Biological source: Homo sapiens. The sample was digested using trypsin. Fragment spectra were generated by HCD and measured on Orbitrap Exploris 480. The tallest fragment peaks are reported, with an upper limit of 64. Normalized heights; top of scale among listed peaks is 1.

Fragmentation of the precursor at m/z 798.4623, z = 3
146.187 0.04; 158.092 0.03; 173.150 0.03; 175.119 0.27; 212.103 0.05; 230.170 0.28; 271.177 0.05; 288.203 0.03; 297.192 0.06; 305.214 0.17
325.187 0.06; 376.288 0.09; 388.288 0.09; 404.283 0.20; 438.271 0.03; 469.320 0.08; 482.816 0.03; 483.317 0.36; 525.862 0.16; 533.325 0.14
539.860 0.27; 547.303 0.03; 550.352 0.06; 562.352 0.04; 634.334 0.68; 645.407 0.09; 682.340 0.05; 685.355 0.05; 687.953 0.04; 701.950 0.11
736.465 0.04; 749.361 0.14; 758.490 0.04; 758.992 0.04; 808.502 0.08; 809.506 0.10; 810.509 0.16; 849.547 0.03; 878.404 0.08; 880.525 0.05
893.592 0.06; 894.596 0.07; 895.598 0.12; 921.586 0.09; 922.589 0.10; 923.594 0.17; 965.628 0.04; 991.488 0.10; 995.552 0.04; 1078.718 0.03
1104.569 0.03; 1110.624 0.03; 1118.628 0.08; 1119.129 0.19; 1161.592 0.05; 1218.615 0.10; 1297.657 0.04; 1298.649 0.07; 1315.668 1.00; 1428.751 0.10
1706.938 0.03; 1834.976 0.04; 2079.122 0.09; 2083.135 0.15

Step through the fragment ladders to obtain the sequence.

A precursor at m/z 798.4623 with charge 3+ means a neutral mass of 2392.365 Da.

Reading the y ions from the C-terminus, with water plus a proton (19.018) as the start:
y1 175.119: +156.101 = R
y2 288.203: +113.084 = L/I
y4 547.303: +259.100 = possibly C(+57.02) + V, or M + Q
y5 634.334: +87.031 = S
y6 749.361: +115.027 = D
y7 878.404: +129.043 = E
y8 991.488: +113.084 = L/I
y9 1104.569: +113.081 = L/I
y10 1161.592: +57.023 = G
y11 1218.615: +57.023 = G
y12 1315.668: +97.053 = P
y13 1428.751: +113.083 = L/I
MH+ exceeds the last y ion by 964.62, corresponding to a gap that this step does not resolve

b series, reading in from the N-terminus, initial value a proton (1.007):
b1 404.283: +403.276 = V with the terminal +304.21
b2 533.325: +129.042 = E
b3 965.628: +432.303 = K(+304.21)
b4 1078.718: +113.090 = L/I

These singly charged ions give only part of the sequence: (tmtpro)-VEK(tmtpro)LPGGLLEDS[259.100]LR. Leu and Ile weigh the same, so both are written L.

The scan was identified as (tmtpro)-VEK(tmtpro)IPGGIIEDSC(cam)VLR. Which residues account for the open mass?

Gap 259.100 -> C(cam)V (259.099)
The peptide's calculated mass is 2392.365 Da.

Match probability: 0.99
Peak assignments: 158.092 -> y1-NH3; 175.119 -> y1; 212.103 -> int. PGG; 271.177 -> y2-NH3; 288.203 -> y2; 305.214 -> intact tag; 325.187 -> int. IPGG; 376.288 -> a1; 404.283 -> b1; 438.271 -> int. PGGII; 483.317 -> b3^2; 533.325 -> b2; 539.860 -> b4^2; 547.303 -> y4; 562.352 -> int. EK(tmtpro); 634.334 -> y5; 645.407 -> b7^2; 701.950 -> b8^2; 749.361 -> y6; 758.490 -> b9^2; 758.992 -> b9^2+i; 878.404 -> y7; 880.525 -> b11^2; 965.628 -> b3; 991.488 -> y8; 995.552 -> y15^2; 1078.718 -> b4; 1104.569 -> y9; 1161.592 -> y10; 1218.615 -> y11; 1297.657 -> y12-H2O; 1298.649 -> y12-NH3; 1315.668 -> y12; 1428.751 -> y13